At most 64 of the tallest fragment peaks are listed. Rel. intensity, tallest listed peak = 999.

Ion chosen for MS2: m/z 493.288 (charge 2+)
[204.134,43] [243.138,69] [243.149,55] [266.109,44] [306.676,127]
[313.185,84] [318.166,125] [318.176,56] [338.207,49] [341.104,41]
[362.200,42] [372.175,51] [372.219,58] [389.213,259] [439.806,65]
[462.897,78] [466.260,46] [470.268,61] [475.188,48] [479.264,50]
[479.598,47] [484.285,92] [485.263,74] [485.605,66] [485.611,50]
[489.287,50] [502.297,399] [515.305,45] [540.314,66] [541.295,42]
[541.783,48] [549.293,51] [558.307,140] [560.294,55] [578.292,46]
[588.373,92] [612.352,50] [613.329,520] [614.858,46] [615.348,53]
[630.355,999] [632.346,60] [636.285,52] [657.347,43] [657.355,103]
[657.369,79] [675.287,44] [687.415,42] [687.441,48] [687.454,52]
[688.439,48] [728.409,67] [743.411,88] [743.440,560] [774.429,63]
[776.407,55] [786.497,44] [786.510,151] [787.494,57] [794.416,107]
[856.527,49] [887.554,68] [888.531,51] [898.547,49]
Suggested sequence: ELIQLANGK - near certain
Mods: none
Calculated monoisotopic mass: 984.5604 Da
Share of listed intensity explained: 48%
Bond coverage: 7 of 8
From protein: Tungsten-containing aldehyde ferredoxin oxidoreductase (NEF87_000184, A0ABY6HK49)
Position in protein: 225-233
Taxon: Candidatus Lokiarchaeum
Fragment assignments: 204.134 -> y2, 313.185 -> int QLA, 318.176 -> y3, 338.207 -> b3-H2O, 372.219 -> y7^2, 389.213 -> y4, 466.260 -> b4-H2O, 502.297 -> y5, 613.329 -> y6-NH3, 630.355 -> y6, 743.440 -> y7, 856.527 -> y8

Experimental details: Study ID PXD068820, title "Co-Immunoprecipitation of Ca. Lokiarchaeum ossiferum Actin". Sample: Candidatus Lokiarchaeum ossiferum. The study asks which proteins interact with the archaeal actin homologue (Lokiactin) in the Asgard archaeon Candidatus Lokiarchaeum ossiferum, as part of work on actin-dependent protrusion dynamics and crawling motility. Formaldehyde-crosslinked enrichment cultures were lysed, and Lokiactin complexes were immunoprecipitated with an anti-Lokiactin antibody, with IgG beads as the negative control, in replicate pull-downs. Experimental condition: material: formaldehyde-crosslinked cell lysate; treatment: anti-Lokiactin antibody pull-down; extract: immunoprecipitation, on-bead digest. Protease: trypsin. The instrument used was timsTOF HT.